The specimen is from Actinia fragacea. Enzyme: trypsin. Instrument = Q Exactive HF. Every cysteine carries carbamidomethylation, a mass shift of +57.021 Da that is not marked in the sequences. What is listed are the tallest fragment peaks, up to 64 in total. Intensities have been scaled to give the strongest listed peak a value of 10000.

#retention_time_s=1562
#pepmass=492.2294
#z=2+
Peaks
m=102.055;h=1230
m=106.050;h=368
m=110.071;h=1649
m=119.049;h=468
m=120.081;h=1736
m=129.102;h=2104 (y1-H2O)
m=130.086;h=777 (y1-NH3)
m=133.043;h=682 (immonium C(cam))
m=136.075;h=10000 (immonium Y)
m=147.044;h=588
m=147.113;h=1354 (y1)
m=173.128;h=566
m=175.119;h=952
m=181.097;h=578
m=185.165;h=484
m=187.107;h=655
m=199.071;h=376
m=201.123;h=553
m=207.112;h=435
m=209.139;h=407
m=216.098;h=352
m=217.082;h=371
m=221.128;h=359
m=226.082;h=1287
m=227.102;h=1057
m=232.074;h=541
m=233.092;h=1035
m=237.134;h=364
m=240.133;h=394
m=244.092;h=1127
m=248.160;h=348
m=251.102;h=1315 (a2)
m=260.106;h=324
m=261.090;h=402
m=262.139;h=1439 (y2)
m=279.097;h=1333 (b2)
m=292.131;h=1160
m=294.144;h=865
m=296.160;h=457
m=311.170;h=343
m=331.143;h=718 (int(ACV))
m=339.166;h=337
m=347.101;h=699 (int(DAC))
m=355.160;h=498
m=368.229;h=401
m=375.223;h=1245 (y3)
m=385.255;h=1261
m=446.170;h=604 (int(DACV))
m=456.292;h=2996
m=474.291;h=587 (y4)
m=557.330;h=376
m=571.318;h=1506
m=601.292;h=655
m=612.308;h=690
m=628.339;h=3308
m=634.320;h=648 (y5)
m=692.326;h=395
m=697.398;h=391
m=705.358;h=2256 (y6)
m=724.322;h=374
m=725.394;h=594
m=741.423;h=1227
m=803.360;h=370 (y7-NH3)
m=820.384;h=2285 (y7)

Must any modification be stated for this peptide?
None.

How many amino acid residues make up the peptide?
Its length is 8 residues.

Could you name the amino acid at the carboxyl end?
K = lysine.

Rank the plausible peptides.
1) YDACVLDK: 99%

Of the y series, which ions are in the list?
y1, y2, y3, y4, y5, y6 and y7.